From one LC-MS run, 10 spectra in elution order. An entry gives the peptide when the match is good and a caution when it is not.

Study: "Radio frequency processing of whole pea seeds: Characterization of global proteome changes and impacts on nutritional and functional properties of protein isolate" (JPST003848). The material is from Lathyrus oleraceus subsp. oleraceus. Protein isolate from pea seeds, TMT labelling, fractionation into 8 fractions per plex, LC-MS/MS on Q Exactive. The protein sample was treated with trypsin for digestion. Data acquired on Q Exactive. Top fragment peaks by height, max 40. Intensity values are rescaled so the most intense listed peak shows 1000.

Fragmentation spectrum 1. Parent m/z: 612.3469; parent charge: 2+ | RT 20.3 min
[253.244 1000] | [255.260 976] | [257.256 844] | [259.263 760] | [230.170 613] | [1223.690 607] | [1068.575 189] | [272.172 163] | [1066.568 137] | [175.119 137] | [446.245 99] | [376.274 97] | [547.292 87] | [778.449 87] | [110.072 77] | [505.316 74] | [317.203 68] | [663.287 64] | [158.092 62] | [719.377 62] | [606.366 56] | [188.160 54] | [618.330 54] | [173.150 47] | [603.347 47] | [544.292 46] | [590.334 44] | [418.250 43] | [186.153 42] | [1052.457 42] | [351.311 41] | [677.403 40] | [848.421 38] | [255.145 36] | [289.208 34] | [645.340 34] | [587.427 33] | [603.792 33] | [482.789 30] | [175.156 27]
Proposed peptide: [TMT6plex]-SETATEK[TMT6plex]
Chance of being right: 0.90
Other candidates: none close
PTMs: a TMT 6/10/11-plex tag on the N-terminus and a TMT 6/10/11-plex tag on K7; Calculated monoisotopic mass: 1222.6811 Da; Precursor error: -1.5 ppm
Fragment annotation:
cleaved tag: 230.170
precursor: 1223.690
b2: 446.245
y1: 376.274
b3: 547.292
y5: 778.449
y2: 505.316
b1: 317.203
b5: 719.377
y3: 606.366
b4: 618.330
precursor-H2O 2+: 603.347
a4: 590.334
a2: 418.250
y4: 677.403
b6: 848.421
a1: 289.208

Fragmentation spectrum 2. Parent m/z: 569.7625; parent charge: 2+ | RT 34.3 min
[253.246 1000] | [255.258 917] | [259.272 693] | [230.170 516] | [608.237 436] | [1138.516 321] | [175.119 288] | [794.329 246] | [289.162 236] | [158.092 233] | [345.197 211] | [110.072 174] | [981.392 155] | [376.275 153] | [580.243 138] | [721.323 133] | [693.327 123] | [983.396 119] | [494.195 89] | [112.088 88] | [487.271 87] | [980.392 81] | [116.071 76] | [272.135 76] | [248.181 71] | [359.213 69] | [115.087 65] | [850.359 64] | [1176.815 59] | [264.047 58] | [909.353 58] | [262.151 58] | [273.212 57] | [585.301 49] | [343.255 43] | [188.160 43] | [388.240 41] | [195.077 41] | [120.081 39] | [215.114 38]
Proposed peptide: [+229.1629]-DC[+45.9877]NIEGGR
Chance of being right: 0.90
Other candidates: none close
Fragment annotation:
cleaved tag: 230.170
b3: 608.237
precursor: 1138.516
y1: 175.119
y7: 794.329
y3: 289.162
y1-NH3: 158.092
b1: 345.197
a3: 580.243
b4: 721.323
a4: 693.327
b2: 494.195
imm R-NH3: 112.088
y3-NH3: 272.135
b5: 850.359
y2-NH3: 215.114

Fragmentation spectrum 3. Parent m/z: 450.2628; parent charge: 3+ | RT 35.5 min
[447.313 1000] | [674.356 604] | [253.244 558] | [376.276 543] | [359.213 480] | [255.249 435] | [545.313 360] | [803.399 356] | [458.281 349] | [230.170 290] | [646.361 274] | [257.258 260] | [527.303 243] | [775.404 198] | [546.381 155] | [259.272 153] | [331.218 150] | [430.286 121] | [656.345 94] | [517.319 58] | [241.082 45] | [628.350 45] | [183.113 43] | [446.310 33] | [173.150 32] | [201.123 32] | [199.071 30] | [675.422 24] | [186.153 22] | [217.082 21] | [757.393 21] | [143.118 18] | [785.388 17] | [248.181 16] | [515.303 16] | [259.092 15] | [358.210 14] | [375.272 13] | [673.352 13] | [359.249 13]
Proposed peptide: [TMT6plex]-EVSEEVAK[TMT6plex]
Chance of being right: 0.99
Other candidates: none close
PTMs: a TMT 6/10/11-plex tag on the N-terminus and a TMT 6/10/11-plex tag on K8; Calculated monoisotopic mass: 1347.7651 Da; Precursor error: +1.1 ppm
Fragment annotation:
y2: 447.313
b4: 674.356
y1: 376.276
b1: 359.213
b3: 545.313
b5: 803.399
b2: 458.281
cleaved tag: 230.170
a4: 646.361
b3-H2O: 527.303
a5: 775.404
y3: 546.381
a1: 331.218
a2: 430.286
b4-H2O: 656.345
a3: 517.319
int(EE-H2O): 241.082
int(SE-H2O): 199.071
y4: 675.422
int(SE): 217.082
b5-H2O: 785.388
int(EE): 259.092
y1-NH3: 359.249

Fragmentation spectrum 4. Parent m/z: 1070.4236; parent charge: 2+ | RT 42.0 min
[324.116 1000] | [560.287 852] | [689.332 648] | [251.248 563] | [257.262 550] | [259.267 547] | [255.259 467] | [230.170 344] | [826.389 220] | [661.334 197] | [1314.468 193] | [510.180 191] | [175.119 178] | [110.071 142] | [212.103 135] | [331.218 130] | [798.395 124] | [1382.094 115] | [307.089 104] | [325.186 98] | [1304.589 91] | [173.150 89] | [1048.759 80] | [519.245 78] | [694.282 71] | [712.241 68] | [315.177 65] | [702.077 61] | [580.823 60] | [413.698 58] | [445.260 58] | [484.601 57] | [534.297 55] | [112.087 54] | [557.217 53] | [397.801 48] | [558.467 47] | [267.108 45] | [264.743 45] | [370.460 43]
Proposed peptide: [+229.1629]-TNDEHPNLC[+45.9877]ESDADC[+45.9877]R
Chance of being right: 0.90
Other candidates: none close
Fragment annotation:
y2: 324.116
b3: 560.287
b4: 689.332
cleaved tag: 230.170
b5: 826.389
a4: 661.334
y11: 1314.468
y4: 510.180
y1: 175.119
imm H: 110.071
int(PN): 212.103
b1: 331.218
a5: 798.395
y2-NH3: 307.089
int(PNL): 325.186
y6: 712.241
b2: 445.260
imm R-NH3: 112.087
int(EH): 267.108

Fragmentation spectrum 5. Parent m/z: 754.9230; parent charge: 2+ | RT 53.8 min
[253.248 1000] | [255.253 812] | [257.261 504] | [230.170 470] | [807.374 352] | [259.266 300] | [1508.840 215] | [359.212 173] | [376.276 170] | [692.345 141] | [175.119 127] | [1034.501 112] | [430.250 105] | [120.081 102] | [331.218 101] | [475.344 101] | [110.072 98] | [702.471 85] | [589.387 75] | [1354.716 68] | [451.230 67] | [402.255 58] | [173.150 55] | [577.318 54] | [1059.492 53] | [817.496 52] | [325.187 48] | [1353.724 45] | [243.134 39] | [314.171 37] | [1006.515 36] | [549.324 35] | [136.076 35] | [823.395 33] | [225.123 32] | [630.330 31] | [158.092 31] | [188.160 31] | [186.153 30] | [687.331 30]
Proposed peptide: [TMT6plex]-EAFDDLNVK[TMT6plex]
Chance of being right: 0.99
Other candidates: none close
PTMs: a TMT 6/10/11-plex tag on the N-terminus and a TMT 6/10/11-plex tag on K9; Calculated monoisotopic mass: 1507.8288 Da; Precursor error: +1.8 ppm
Fragment annotation:
cleaved tag: 230.170
b5: 807.374
precursor: 1508.840
b1: 359.212
y1: 376.276
b4: 692.345
b7: 1034.501
b2: 430.250
imm F: 120.081
a1: 331.218
y2: 475.344
y4: 702.471
y3: 589.387
a2: 402.255
b3: 577.318
y5: 817.496
a3: 549.324

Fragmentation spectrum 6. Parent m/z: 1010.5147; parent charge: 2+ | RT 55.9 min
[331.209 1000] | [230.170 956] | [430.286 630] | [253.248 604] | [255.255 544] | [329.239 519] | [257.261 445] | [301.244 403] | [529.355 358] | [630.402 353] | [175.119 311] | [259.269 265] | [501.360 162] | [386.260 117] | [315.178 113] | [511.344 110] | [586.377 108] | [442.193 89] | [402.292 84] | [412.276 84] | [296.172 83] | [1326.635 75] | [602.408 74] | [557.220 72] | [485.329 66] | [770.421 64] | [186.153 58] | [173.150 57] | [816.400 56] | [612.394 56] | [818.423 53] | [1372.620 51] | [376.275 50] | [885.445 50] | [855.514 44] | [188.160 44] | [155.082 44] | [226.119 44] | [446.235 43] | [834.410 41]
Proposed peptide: [TMT6plex]-VTVTPGATDDQIM[Oxidation]DGVR
Chance of being right: 0.99
Other candidates: none close
PTMs: a TMT 6/10/11-plex tag on the N-terminus and oxidation on M13; Calculated monoisotopic mass: 2019.0146 Da; Precursor error: +0.1 ppm
Fragment annotation:
y3: 331.209
cleaved tag: 230.170
b2: 430.286
b1: 329.239
a1: 301.244
b3: 529.355
b4: 630.402
y1: 175.119
a3: 501.360
b3-H2O: 511.344
int(PGATD): 442.193
a2: 402.292
b2-H2O: 412.276
y13-CH4SO: 1326.635
a4: 602.408
int(PGATDD): 557.220
y7-CH4SO: 770.421
y7-H2O: 816.400
b4-H2O: 612.394
y13-H2O: 1372.620
y8-CH4SO: 885.445
b7: 855.514
int(PG): 155.082
int(PGA): 226.119
y4: 446.235
y7: 834.410

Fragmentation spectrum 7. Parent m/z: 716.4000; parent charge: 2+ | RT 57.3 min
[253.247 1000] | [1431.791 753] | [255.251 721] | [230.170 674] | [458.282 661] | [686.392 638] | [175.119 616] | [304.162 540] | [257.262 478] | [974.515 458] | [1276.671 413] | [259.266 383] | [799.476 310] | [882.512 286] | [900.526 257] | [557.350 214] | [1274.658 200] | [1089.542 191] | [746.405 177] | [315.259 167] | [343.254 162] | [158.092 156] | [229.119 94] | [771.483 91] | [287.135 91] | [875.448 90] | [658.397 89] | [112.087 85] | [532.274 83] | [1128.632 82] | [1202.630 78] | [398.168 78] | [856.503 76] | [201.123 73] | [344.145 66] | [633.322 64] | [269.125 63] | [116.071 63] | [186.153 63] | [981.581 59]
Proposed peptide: [TMT6plex]-LDVELTVEER
Chance of being right: 0.99
Other candidates: none close
PTMs: a TMT 6/10/11-plex tag on the N-terminus; Calculated monoisotopic mass: 1430.7820 Da; Precursor error: +2.4 ppm
Fragment annotation:
precursor: 1431.791
cleaved tag: 230.170
b2: 458.282
b4: 686.392
y1: 175.119
y2: 304.162
y8: 974.515
b5: 799.476
b6-H2O: 882.512
b6: 900.526
b3: 557.350
y9: 1089.542
y6: 746.405
a1: 315.259
b1: 343.254
y1-NH3: 158.092
int(VE): 229.119
a5: 771.483
y2-NH3: 287.135
y7: 875.448
a4: 658.397
imm R-NH3: 112.087
y4: 532.274
b8: 1128.632
int(TV): 201.123
int(DVE): 344.145
y5: 633.322
b7-H2O: 981.581

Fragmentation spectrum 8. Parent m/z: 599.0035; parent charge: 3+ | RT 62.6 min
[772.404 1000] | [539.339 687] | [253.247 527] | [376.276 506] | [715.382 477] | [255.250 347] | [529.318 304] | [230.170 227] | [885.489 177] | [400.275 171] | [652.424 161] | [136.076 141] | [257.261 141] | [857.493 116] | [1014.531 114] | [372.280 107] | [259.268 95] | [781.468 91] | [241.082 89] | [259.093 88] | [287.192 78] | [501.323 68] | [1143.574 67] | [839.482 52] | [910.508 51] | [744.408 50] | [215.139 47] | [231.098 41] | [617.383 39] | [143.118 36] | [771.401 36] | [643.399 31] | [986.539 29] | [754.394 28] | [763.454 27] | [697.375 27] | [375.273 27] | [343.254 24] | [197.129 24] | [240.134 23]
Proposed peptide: [TMT6plex]-GIEADGIEELYK[TMT6plex]
Chance of being right: 0.50
Other candidates: [TMT6plex]-GIEADGLEELYK[TMT6plex] - 0.50
These differ only by I and L, which have the same mass.
Fragment annotation, taking the likeliest candidate:
b6: 772.404
y2: 539.339
y1: 376.276
b5: 715.382
b3: 529.318
cleaved tag: 230.170
b7: 885.489
b2: 400.275
y3: 652.424
imm Y: 136.076
a7: 857.493
b8: 1014.531
a2: 372.280
y4: 781.468
int(EE-H2O): 241.082
int(EE): 259.093
b1: 287.192
a3: 501.323
b9: 1143.574
y5: 910.508
a6: 744.408
int(EE-CO): 231.098
a8: 986.539
b6-H2O: 754.394
y4-H2O: 763.454
b5-H2O: 697.375

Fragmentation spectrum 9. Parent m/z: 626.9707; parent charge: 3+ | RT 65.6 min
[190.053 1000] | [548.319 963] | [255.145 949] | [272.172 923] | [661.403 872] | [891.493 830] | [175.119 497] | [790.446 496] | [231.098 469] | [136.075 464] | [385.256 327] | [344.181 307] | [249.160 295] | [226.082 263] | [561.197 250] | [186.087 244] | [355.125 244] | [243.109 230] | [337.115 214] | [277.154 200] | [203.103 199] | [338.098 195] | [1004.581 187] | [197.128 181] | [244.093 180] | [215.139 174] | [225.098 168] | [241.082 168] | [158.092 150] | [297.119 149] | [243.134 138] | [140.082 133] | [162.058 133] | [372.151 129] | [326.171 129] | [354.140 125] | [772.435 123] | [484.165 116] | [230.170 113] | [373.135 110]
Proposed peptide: [Acetyl]-M[Oxidation]QNEEGQITELYIPR
Chance of being right: 0.99
Other candidates: none close
PTMs: acetylation on the N-terminus and oxidation on M1; Calculated monoisotopic mass: 1877.8829 Da; Precursor error: +3.9 ppm
Fragment annotation:
b1: 190.053
y4: 548.319
y2-NH3: 255.145
y2: 272.172
y5: 661.403
y7: 891.493
y1: 175.119
y6: 790.446
int(TE): 231.098
imm Y: 136.075
y3: 385.256
int(ITE): 344.181
int(LY-CO): 249.160
int(NE-H2O): 226.082
b4: 561.197
int(GQ): 186.087
int(NEE-H2O): 355.125
int(QN): 243.109
int(LY): 277.154
int(TE-CO): 203.103
y8: 1004.581
int(IT-H2O): 197.128
int(NE): 244.093
int(IT): 215.139
y1-NH3: 158.092
int(EL): 243.134
a1: 162.058
int(QNE): 372.151
int(ITE-H2O): 326.171
int(QNE-H2O): 354.140
y6-H2O: 772.435
int(NEE): 373.135

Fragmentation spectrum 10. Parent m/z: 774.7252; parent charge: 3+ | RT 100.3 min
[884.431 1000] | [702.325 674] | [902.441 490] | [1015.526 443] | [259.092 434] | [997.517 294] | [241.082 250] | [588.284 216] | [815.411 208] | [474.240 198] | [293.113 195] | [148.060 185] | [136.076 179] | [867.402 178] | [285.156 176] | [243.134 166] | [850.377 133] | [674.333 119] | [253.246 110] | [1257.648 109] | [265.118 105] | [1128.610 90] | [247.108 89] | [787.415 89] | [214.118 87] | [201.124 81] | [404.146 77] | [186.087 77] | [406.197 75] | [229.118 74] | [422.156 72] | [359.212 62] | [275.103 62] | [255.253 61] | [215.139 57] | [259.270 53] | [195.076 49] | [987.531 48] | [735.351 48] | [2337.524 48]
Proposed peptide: [TMT6plex]-EDNNLSLIEYELVNAVEE
Chance of being right: 0.55
Other candidates: [TMT6plex]-EDNNLSLIEEYLVNAVEE - 0.45
Two adjacent residues could be the other way round.
Fragment annotation, taking the likeliest candidate:
b6-H2O: 884.431
b4: 702.325
b6: 902.441
b7: 1015.526
y2-H2O: 259.092
b7-H2O: 997.517
b3: 588.284
b5: 815.411
b2: 474.240
int(EY): 293.113
y1: 148.060
imm Y: 136.076
int(VNA): 285.156
int(IE): 243.134
a4: 674.333
b9: 1257.648
int(EY-CO): 265.118
b8: 1128.610
a5: 787.415
int(VN): 214.118
int(LS): 201.124
int(EYE-H2O): 404.146
int(NA): 186.087
int(IEY): 406.197
int(VE): 229.118
int(EYE): 422.156
b1: 359.212
int(EY-H2O): 275.103
int(IE-CO): 215.139
a7: 987.531